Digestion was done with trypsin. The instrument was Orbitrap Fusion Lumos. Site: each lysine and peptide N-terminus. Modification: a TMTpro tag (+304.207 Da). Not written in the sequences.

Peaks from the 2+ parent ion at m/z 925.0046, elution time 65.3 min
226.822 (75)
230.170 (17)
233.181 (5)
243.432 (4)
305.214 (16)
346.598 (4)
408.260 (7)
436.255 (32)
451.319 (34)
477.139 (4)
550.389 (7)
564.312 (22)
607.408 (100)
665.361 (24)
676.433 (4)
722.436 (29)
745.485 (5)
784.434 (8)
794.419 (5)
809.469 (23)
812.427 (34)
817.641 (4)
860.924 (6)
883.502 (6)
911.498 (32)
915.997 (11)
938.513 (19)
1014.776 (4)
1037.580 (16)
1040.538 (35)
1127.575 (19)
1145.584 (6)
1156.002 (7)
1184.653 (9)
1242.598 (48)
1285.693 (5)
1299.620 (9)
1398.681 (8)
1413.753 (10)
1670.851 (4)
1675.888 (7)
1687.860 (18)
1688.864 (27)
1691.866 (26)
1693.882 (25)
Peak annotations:
mz,ion
305.21,whole tag
408.26,a1
436.26,b1
451.32,y1
550.39,y2
564.31,b2
607.41,y3
665.36,b3
722.44,y4
784.43,a4
794.42,b4-H2O
809.47,y5
812.43,b4
883.50,a5
911.50,b5
916.00,precursor-H2O^2
938.51,y6
1037.58,y7
1040.54,b6
1127.58,b7
1184.65,y8
1242.60,b8
1285.69,y9
1299.62,b9
1398.68,b10
1413.75,y10
Putative peptide: MQTFVESN[Deamidated]GVK, 0.99
Theoretical neutral mass: 1847.9948 Da | Bonds covered: 10 of 10 | Protein's organism: Bdellovibrio bacteriovorus | Order not fixed by the main ion series: none